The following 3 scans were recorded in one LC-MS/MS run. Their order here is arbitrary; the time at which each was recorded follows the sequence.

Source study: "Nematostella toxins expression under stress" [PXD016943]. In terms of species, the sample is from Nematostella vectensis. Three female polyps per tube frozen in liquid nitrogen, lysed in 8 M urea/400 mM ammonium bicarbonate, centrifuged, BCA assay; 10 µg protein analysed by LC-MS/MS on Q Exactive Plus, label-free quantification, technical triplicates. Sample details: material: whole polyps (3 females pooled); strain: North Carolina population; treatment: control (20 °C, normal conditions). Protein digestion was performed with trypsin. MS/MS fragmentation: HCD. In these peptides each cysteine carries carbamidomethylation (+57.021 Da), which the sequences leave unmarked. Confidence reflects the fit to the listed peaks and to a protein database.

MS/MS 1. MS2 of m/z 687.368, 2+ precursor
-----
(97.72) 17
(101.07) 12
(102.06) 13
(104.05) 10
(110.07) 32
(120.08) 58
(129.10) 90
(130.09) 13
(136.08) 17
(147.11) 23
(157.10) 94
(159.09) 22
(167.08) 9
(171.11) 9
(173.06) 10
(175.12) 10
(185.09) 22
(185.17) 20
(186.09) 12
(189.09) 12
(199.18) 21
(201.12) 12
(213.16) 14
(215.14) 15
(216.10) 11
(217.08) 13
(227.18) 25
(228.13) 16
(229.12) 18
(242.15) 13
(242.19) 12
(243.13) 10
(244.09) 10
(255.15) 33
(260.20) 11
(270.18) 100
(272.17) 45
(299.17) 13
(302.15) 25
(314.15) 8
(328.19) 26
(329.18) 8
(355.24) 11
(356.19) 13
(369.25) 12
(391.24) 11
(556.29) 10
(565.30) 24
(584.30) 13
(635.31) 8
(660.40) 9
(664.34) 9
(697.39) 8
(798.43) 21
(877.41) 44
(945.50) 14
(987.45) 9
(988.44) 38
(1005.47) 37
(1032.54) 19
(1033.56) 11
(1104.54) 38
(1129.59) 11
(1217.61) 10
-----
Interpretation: [+43.0058]-LLVQNQDEMLK
How sure: probable, 85%
Peak labels: immonium Q (101.07), immonium E (102.06), immonium M (104.05), a1 (129.10), y1-17 (130.09), y1 (147.11), b1 (157.10), int. LV-28 (185.17), int. LV (213.16), int. QD-28 (216.10), int. VQ (228.13), a2 (242.19), int. QD (244.09), y2 (260.20), b2 (270.18), b3 (369.25), y3 (391.24), y5 (635.31), y7 (877.41), y8-17 (988.44), y8 (1005.47), y9 (1104.54), y10 (1217.61)
Eluted at 114.7 min

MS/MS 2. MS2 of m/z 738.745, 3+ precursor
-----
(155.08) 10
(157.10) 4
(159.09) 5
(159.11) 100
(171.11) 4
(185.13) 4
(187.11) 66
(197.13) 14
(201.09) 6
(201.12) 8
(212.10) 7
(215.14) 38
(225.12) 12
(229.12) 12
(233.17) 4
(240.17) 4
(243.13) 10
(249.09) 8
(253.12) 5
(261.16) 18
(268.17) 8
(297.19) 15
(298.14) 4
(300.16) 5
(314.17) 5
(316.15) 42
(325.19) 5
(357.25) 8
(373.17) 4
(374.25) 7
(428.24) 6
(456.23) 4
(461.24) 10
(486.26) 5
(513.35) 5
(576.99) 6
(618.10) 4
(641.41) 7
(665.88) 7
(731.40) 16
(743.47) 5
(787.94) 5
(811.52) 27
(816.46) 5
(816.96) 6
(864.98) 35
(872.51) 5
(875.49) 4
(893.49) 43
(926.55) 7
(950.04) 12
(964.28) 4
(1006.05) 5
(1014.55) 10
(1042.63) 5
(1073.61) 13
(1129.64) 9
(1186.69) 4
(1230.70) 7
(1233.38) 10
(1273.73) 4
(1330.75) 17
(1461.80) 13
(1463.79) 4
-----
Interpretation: SVELGPGIMGSIFDGIQRPLK
How sure: secure, 99%
Peak labels: int. GP (155.08), a2 (159.11), int. LG (171.11), b2 (187.11), int. SI (201.12), int. GPG (212.10), int. EL-28 (215.14), int. EL-18 (225.12), int. VE (229.12), int. IF-28 (233.17), int. EL (243.13), int. IF (261.16), int. LGP (268.17), b3-18 (298.14), int. ELG (300.16), b3 (316.15), int. LGPG (325.19), y3 (357.25), int. PGIMG (456.23), b5 (486.26), y4 (513.35), y5 (641.41), y12^2 (665.88), y13^2 (731.40), y14^2 (787.94), y7 (811.52), y15^2 (816.46), y15^2+i (816.96), y16^2 (864.98), y17^2 (893.49), y8 (926.55), y18^2 (950.04), y19-17^2 (1006.05), y19^2 (1014.55), y9 (1073.61), y10 (1186.69), y11 (1273.73), y12 (1330.75), y13 (1461.80)
Eluted at 127.1 min

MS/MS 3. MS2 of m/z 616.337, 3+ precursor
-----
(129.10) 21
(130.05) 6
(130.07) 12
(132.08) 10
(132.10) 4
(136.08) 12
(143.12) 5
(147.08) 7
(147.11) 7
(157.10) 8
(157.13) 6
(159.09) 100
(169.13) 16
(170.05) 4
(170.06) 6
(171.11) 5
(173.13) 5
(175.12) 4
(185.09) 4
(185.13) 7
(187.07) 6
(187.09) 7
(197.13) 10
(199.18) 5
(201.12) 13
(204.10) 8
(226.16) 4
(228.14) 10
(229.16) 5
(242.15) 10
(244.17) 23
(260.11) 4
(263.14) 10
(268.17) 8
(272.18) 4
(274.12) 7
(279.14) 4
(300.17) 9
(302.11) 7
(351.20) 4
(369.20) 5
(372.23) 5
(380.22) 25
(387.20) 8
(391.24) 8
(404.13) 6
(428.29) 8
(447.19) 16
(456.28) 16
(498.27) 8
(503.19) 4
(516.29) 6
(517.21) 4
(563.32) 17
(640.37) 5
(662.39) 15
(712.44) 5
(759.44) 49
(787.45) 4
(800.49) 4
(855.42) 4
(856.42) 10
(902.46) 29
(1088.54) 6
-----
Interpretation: KVDIPSFDWPVATFPK
How sure: secure, 99%
Peak labels: y1-18 (129.10), int. VA-28 (143.12), y1 (147.11), int. PS-28 (157.10), immonium W (159.09), int. PV-28 (169.13), int. VA (171.11), int. PS (185.09), int. PV (197.13), y2-18 (226.16), y2 (244.17), b5-18^2 (268.17), int. DW-28 (274.12), int. DW (302.11), y7^2 (380.22), y3 (391.24), a4 (428.29), int. PSFD (447.19), b4 (456.28), int. PVATF (516.29), y5 (563.32), b6 (640.37), y6 (662.39), y7 (759.44), b8 (902.46), b9 (1088.54)
Eluted at 118.2 min